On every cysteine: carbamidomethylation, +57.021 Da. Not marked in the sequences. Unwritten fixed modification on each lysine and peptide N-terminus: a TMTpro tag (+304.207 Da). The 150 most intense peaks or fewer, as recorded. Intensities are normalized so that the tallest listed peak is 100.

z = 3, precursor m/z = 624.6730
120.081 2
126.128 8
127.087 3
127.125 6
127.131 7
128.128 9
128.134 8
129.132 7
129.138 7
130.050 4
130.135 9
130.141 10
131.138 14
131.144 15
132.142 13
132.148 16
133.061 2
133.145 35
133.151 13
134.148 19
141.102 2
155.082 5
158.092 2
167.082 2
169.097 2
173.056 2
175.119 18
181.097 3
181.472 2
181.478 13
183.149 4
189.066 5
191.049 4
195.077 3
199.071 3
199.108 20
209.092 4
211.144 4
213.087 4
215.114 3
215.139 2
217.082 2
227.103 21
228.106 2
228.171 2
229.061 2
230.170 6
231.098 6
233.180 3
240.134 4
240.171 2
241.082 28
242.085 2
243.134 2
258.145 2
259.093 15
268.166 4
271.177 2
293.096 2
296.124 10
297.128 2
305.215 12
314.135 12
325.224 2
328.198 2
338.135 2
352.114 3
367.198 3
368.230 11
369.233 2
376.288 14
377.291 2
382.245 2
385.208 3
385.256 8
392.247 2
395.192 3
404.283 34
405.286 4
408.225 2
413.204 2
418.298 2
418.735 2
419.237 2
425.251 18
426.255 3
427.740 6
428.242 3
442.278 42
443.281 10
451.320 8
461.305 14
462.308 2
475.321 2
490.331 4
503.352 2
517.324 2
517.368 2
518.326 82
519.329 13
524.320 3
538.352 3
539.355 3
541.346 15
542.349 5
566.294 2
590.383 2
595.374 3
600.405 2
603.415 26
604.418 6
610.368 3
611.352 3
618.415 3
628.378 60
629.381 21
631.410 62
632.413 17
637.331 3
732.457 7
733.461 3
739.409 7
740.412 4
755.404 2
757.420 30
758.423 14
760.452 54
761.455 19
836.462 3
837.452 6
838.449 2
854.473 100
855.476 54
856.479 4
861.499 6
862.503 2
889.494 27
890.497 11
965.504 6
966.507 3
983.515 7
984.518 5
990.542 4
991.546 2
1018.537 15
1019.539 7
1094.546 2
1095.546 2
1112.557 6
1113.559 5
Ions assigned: 175.119 [y1 +R], 385.256 [y3 +PL], 442.278 [y4 +G], 541.346 [y5 +V], 271.177 [y5^2+], 628.378 [y6 +S], 757.420 [y7 +E], 854.473 [y8 +P], 427.740 [y8^2+], 983.515 [y9 +E], 1112.557 [y10 +E], 404.283 [b1 +V], 461.305 [b2 +G], 518.326 [b3 +G], 631.410 [b4 +L], 760.452 [b5 +E], 889.494 [b6 +E], 1018.537 [b7 +E], 158.092 [y1-NH3], 368.230 [y3-NH3], 425.251 [y4-NH3], 524.320 [y5-NH3], 610.368 [y6-H2O], 611.352 [y6-NH3], 739.409 [y7-H2O], 836.462 [y8-H2O], 837.452 [y8-NH3], 418.735 [y8-H2O^2+], 965.504 [y9-H2O], 1094.546 [y10-H2O], 376.288 [a1], 490.331 [a3], 603.415 [a4], 732.457 [a5], 861.499 [a6], 990.542 [a7], 127.087 [GP-CO internal], 155.082 [GP internal], 183.149 [PL-CO internal], 199.071 [ES-H2O internal], 199.108 [EP-CO internal], 209.092 [EP-H2O internal], 211.144 [PL internal], 215.139 [LE-CO internal], 217.082 [ES internal], 227.103 [EP internal], 231.098 [EE-CO internal], 241.082 [EE-H2O internal], 243.134 [LE internal], 259.093 [EE internal], 268.166 [GPL internal], 296.124 [PES-H2O internal], 314.135 [PES internal], 413.204 [PESV internal], 305.215 [whole tag], 126.128 [reporter], 127.125 [reporter], 127.131 [reporter], 128.128 [reporter], 128.134 [reporter], 129.132 [reporter], 129.138 [reporter], 130.135 [reporter], 130.141 [reporter], 131.138 [reporter], 131.144 [reporter], 132.142 [reporter], 132.148 [reporter], 133.145 [reporter], 133.151 [reporter], 134.148 [reporter], 228.106 [EP internal isotope], 242.085 [EE-H2O internal isotope], 297.128 [PES-H2O internal isotope], 369.233 [y3-NH3 isotope], 377.291 [a1 isotope], 405.286 [b1 isotope], 419.237 [y8-H2O^2+ isotope], 426.255 [y4-NH3 isotope], 428.242 [y8^2+ isotope], 443.281 [y4 isotope], 462.308 [b2 isotope], 519.329 [b3 isotope], 542.349 [y5 isotope], 604.418 [a4 isotope], 629.381 [y6 isotope], 632.413 [b4 isotope], 733.461 [a5 isotope], 740.412 [y7-H2O isotope], 758.423 [y7 isotope], 761.455 [b5 isotope], 838.449 [y8-NH3 isotope], 855.476 [y8 isotope], 856.479 [y8 2nd isotope], 862.503 [a6 isotope], 890.497 [b6 isotope], 966.507 [y9-H2O isotope], 984.518 [y9 isotope], 991.546 [a7 isotope], 1019.539 [b7 isotope], 1095.546 [y10-H2O isotope], 1113.559 [y10 isotope]
Assignment: VGGLEEEPESVGPLR
Confidence in the match: 99%
Other contenders: none
Elemental formula: C75[13C]7H135N19[15N]2O28
Calculated monoisotopic mass: 1870.9961 Da
Precursor error: +0.6 ppm
Share of listed intensity explained: 90%
Bond coverage: 13 of 14
Measured neutral mass: 1870.997 Da
Order not fixed by the main ion series: P13-L14

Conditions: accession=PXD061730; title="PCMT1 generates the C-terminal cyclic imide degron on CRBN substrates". Organisms in this study: Homo sapiens and Mus musculus. The study tests whether the enzyme PCMT1 forms the C-terminal cyclic imide degron recognised by cereblon (CRBN), and how PCMT1 and CRBN regulate substrates such as GLUL and PPA1. The deposited runs are high-pH fractions of one TMT-multiplexed proteome of hippocampus from wild-type and Crbn knockout mice, with 4 mice per genotype. Conditions of this sample: run type: fraction series; material: hippocampus; tmt channels: wild type and Crbn knockout mice (4 each); fraction: 10. Peptides were produced with trypsin as the protease. Fragmentation was carried out by HCD, with Orbitrap Eclipse as the instrument.